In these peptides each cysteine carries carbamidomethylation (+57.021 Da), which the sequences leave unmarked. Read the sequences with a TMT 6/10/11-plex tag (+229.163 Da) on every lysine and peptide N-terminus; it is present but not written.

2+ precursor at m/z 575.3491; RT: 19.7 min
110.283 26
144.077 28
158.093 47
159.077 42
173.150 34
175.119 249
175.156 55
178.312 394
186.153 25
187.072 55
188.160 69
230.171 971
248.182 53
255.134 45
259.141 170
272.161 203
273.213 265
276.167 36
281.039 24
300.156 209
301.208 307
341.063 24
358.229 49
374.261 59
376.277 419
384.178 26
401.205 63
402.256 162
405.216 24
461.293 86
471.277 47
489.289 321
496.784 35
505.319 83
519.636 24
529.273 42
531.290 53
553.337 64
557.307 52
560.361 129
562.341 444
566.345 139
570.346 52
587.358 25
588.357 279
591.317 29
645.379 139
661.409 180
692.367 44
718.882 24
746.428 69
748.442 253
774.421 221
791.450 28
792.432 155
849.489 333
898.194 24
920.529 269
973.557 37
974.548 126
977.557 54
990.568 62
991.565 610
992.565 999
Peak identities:
376.277  y1
505.319  y2
562.341  y3
661.409  y4
748.442  y5
849.489  y6
301.208  b1
402.256  b2
489.289  b3
588.357  b4
645.379  b5
774.421  b6
471.277  b3-H2O
570.346  b4-H2O
273.213  a1
374.261  a2
461.293  a3
560.361  a4
746.428  a6
566.345  p-H2O 2+
230.171  intact tag
Plausible peptides:
* ATSVGEK [99%]
Modifications: only the fixed ones | Chemical formula: C44[13C]8H90N10[15N]2O16 | Calculated mass: 1148.6807 Da | Share of listed intensity explained: 51% | Observed mass: 1148.684 Da

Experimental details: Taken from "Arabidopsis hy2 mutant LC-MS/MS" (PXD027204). Sample from Arabidopsis thaliana. Seedlings lysed in urea/SDS buffer, FASP digestion, TMT6 labelling, offline pre-fractionation on Ultimate 3000, nano-LC-MS/MS on Orbitrap Fusion Lumos with EASY-nLC; Proteome Discoverer 2.1 and Scaffold Q+. Recorded for this sample: strain: Col-4; material: seedlings; genotype: wild type; medium: half-strength Murashige and Skoog, 1% sucrose, agar; fraction: 5. Protein cleavage by trypsin. Setup: Orbitrap Fusion Lumos, HCD.